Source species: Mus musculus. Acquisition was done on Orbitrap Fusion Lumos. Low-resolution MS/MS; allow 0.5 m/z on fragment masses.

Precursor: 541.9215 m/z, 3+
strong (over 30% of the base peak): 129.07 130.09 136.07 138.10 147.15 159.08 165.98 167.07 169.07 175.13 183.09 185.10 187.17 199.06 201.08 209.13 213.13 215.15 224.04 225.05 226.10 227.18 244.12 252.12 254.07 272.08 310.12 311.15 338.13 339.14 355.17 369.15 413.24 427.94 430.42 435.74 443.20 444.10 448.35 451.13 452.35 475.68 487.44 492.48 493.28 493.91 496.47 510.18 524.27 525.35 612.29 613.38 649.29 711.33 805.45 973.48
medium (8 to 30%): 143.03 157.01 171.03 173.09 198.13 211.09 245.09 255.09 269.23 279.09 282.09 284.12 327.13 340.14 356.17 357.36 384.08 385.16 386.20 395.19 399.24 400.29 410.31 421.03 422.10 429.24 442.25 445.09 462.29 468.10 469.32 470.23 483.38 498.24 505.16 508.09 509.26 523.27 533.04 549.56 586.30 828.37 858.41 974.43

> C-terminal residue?
Residue: arginine (R).

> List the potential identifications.
LS[+79.9663]QELDFVSHNVR
Probability correct: 99%
Alternative assignments: n/a

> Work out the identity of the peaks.
  612.29 y5
  175.13 y1
  525.35 y4
  973.48 y8
  711.33 y6
  183.09 b2-H3PO4
  487.44 y8²⁺
  613.38 y5 M+1
  509.26 prec-H3PO4³⁺
  858.41 y7
  974.43 y8 M+1

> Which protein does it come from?
Nucleobindin-1 (Nucb1, Q02819), residues 84 to 96.

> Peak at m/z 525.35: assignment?
That peak, m/z 525.35, is y4: the last 4 residues (HNVR), charge 1+.

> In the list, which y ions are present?
y1, y4, y5, y6, y7 and y8.